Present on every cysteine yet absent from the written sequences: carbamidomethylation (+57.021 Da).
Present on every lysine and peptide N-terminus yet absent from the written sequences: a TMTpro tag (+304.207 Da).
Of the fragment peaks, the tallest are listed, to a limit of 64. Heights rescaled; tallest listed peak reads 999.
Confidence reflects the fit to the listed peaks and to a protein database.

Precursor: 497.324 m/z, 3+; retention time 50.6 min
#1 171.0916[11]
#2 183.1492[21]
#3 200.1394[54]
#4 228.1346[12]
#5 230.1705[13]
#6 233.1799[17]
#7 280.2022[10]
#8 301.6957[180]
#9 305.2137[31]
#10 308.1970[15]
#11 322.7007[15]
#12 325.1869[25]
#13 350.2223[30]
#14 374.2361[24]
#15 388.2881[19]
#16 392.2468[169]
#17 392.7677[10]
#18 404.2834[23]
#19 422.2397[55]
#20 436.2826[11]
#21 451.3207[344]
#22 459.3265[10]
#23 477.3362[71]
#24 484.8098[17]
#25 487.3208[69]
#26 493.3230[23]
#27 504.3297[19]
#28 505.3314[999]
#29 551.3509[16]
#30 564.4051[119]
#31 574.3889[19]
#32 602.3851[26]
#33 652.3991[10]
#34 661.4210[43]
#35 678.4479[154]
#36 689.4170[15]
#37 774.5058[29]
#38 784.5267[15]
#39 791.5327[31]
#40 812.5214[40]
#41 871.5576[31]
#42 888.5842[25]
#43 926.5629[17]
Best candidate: SLPPLNLK
Confidence in the match: confident, 99%
Elemental formula: C57[13C]14H122N12[15N]4O17
Specificity: one end was not made by the enzyme
Ion assignments: 451.3207 y1; 564.4051 y2; 678.4479 y3; 791.5327 y4; 888.5842 y5; 493.3230 y6++; 392.2468 b1; 505.3314 b2; 602.3851 b3; 812.5214 b5; 926.5629 b6; 661.4210 y3-NH3; 774.5058 y4-NH3; 871.5576 y5-NH3; 436.2826 y5-NH3++; 484.8098 y6-NH3++; 487.3208 b2-H2O; 477.3362 a2; 574.3889 a3; 784.5267 a5; 200.1394 internal LN-CO; 228.1346 internal LN; 308.1970 internal LPP; 325.1869 internal PLN; 422.2397 internal PPLN; 305.2137 whole tag

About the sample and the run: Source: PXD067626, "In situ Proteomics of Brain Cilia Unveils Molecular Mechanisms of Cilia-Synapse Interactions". Material from Mus musculus was analysed. Recorded for this sample: extract: streptavidin-enriched biotinylated proteins; fraction: fraction 1. The digest was prepared with trypsin. How were the ions fragmented? By HCD.